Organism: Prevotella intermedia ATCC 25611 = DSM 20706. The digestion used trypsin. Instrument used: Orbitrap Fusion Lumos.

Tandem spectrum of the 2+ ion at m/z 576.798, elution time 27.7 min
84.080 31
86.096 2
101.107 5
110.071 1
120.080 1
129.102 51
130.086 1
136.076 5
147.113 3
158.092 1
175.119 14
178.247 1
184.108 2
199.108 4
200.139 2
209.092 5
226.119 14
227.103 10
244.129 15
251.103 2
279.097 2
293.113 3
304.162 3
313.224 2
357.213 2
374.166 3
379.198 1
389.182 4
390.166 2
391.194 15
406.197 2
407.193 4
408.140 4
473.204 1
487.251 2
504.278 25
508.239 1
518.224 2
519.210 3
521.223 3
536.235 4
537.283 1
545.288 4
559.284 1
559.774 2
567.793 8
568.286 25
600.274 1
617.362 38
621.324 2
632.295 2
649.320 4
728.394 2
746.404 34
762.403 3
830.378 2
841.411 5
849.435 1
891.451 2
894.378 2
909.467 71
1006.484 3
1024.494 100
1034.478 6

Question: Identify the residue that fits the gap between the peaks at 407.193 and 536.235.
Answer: Between the peaks lies a gap of 129.042, matching glutamate (E), for which the residue mass is 129.043.

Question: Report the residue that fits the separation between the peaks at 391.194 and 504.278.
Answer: Observed 113.084, residue mass 113.084, matched to leucine or isoleucine (L/I).

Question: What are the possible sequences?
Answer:
  KDYELLSER, probability 99%

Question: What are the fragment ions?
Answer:
imm. K-NH3	84.080
imm. L/I	86.096
a1	101.107
imm. Y	136.076
y1-NH3	158.092
y1	175.119
b2-H2O	226.119
b2-NH3	227.103
b2	244.129
internal-DY-CO	251.103
internal-DY	279.097
internal-YE	293.113
y2	304.162
y3-NH3	374.166
a3	379.198
b3-H2O	389.182
b3-NH3	390.166
y3	391.194
internal-YEL	406.197
b3	407.193
internal-DYE	408.140
y4-NH3	487.251
y4	504.278
a4	508.239
b4-H2O	518.224
b4-NH3	519.210
internal-DYEL	521.223
b4	536.235
precursor-H2O 2+	567.793
precursor-NH3 2+	568.286
y5	617.362
a5	621.324
b5-NH3	632.295
b5	649.320
y6-H2O	728.394
y6	746.404
b6	762.403
b7	849.435
y7-H2O	891.451
y7	909.467
y8-H2O	1006.484
y8	1024.494

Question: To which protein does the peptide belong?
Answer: Uncharacterized protein (CTI18_05455, A0A2G8IBA3), residues 394 to 402; it is shared, with other genes numbering 13.

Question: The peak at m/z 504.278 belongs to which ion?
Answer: Assignment for m/z 504.278: y4, i.e. the last 4 residues (LSER), charge 1+.

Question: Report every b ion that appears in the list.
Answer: b2, b3, b4, b5, b6 and b7.